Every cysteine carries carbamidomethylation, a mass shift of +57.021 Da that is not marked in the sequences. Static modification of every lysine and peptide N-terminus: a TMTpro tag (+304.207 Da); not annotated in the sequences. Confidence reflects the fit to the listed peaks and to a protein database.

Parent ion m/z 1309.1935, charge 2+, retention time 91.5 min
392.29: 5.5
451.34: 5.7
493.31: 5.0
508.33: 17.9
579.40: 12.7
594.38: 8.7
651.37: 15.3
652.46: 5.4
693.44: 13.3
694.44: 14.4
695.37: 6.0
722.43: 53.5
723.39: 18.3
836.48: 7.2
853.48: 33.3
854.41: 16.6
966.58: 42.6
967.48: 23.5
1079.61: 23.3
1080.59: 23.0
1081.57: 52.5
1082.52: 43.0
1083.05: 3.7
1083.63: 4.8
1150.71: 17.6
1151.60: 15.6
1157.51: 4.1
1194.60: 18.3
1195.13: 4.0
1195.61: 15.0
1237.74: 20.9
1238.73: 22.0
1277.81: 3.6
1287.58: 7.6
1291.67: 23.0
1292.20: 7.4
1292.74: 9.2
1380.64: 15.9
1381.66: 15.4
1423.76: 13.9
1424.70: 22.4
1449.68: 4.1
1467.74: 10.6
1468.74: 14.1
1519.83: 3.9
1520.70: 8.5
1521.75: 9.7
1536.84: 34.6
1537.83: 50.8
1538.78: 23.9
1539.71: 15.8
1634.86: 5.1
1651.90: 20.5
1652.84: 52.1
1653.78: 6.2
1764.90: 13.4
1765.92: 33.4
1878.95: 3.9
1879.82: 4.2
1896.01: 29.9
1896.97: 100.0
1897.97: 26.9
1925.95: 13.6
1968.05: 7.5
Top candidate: STTGAPFDLDASALLCNAGK (firm, 99%)
Matched intensity: 65%; Backbone bonds with an ion: 15 of 19; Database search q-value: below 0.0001; From protein: Tellurium resistance protein TerD (KY5_2443c, A0A291Q6W0); Protein positions: 33-52; Stretches of unproven order: P6-D8, D10-A11
Labelled peaks: [(392.29, "b1"), (451.34, "y1"), (493.31, "b2"), (508.33, "y2"), (579.40, "y3"), (594.38, "b3"), (651.37, "b4"), (652.46, "b4 13C"), (693.44, "y4"), (694.44, "a5"), (722.43, "b5"), (723.39, "b5 13C"), (836.48, "y5-NH3"), (853.48, "y5"), (854.41, "y5 13C"), (966.58, "y6 or b7"), (1079.61, "y7"), (1081.57, "b8"), (1082.52, "b8 13C"), (1150.71, "y8"), (1151.60, "y8 13C"), (1194.60, "b9"), (1237.74, "y9"), (1291.67, "b10-H2O"), (1380.64, "b11"), (1381.66, "b11 13C"), (1423.76, "y11"), (1449.68, "b12-H2O"), (1467.74, "b12"), (1519.83, "y12-NH3"), (1520.70, "b13-H2O"), (1536.84, "y12"), (1651.90, "y13 or b14"), (1764.90, "b15"), (1878.95, "y15-NH3"), (1879.82, "y15-NH3 13C"), (1896.01, "y15"), (1896.97, "a16")]

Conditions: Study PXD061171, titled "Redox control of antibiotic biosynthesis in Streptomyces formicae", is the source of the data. This sample is of Streptomyces formicae origin. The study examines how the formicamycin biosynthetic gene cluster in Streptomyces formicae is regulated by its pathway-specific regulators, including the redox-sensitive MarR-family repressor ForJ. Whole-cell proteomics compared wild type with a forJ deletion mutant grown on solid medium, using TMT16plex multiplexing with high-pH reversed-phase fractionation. Experimental condition: material: whole-cell biomass; medium: SFM agar; time: 5 days growth. Peptides were generated by digestion with trypsin. The instrument was Orbitrap Eclipse, and the fragmentation method was CID. Expect fragment mass errors of up to 0.5 m/z.